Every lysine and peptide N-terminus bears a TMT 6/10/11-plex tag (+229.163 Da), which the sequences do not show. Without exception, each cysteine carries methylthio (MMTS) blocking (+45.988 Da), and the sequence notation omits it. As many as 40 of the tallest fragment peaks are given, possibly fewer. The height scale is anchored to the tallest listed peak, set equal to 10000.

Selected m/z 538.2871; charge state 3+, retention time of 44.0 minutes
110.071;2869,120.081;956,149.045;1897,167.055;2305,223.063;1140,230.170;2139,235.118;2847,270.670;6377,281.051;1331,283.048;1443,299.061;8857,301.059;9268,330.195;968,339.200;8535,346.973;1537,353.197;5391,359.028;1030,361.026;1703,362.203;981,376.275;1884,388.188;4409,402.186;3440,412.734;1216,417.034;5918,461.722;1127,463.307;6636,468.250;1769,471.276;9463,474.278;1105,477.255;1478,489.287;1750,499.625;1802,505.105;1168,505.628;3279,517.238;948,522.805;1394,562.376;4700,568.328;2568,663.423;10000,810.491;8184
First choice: TAS[Phospho]PHFTVSK
Chance of being right: 0.75
Other possibilities: T[Phospho]ASPHFTVSK 0.25
Too few site-determining ions to place the modification firmly.
Matched peaks (top candidate):
| m/z | ion |
|---|---|
| 110.071 | Imm-H |
| 120.081 | Imm-F |
| 230.170 | intact tag |
| 235.118 | internal PH |
| 353.197 | b5-H3PO4^2+ |
| 376.275 | y1 |
| 402.186 | b5^2+ |
| 463.307 | y2 |
| 471.276 | b3-H3PO4 |
| 474.278 | y6^2+ |
| 477.255 | b7-H3PO4^2+ |
| 505.628 | prec-H3PO4^3+ |
| 517.238 | b7-H2O^2+ |
| 522.805 | y7^2+ |
| 562.376 | y3 |
| 568.328 | b4-H3PO4 |
| 663.423 | y4 |
| 810.491 | y5 |

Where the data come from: Organism of origin: Mus musculus. Tissue proteins extracted, trypsin digested, TMT 10-plex labeled and pooled; acetyl-lysine immunoaffinity enrichment, then TiO2 phosphopeptide enrichment of flow-through; 2D nanoLC-MS/MS on Dionex UltiMate 3000 with Orbitrap Fusion Lumos, MS2 quantification. The sample: strain: C57BL/6J; material: quadriceps muscle; extract: TiO2 phosphopeptide enrichment (acetyl-lysine flow-through); sex: female; mixed groups: young, aged, aged + Corylin, pooled reference. The peptides result from digestion with trypsin. Spectra from Orbitrap Fusion Lumos.